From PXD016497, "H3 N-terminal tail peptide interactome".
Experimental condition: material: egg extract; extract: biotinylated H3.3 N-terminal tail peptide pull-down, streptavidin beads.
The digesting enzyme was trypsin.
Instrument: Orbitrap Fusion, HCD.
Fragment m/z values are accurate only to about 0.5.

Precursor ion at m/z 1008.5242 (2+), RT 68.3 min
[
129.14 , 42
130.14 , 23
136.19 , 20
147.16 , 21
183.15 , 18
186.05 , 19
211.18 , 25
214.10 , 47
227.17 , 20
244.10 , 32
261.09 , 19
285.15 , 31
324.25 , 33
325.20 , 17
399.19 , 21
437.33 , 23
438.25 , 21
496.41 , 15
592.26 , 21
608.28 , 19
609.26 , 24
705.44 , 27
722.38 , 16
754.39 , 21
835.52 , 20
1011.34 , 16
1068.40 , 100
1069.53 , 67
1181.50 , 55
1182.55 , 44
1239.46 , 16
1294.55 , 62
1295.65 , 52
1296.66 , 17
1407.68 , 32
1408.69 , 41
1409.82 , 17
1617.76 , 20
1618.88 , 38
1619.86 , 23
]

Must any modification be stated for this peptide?
No modifications to list.

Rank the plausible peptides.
{"VNANPIIIIGQEQDSYGGK": "near certain"}

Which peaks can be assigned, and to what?
y10 (1068.40), y10 isotope (1069.53), y12 (1294.55), y11 (1181.50), y12 isotope (1295.65), b2 (214.10), y11 isotope (1182.55), y1-H2O (129.14), y13 (1407.68), y3-NH3 (244.10), b3 (285.15), b7-NH3 (705.44), b6 (609.26), y1 (147.16), y7 (754.39), b6-NH3 (592.26), b4 (399.19), b8 (835.52), Y immonium (136.19), y15 (1617.76), y3 (261.09), a2 or y2-H2O (186.05), y6-H2O (608.28), y9 (1011.34), b7 (722.38), b5 (496.41)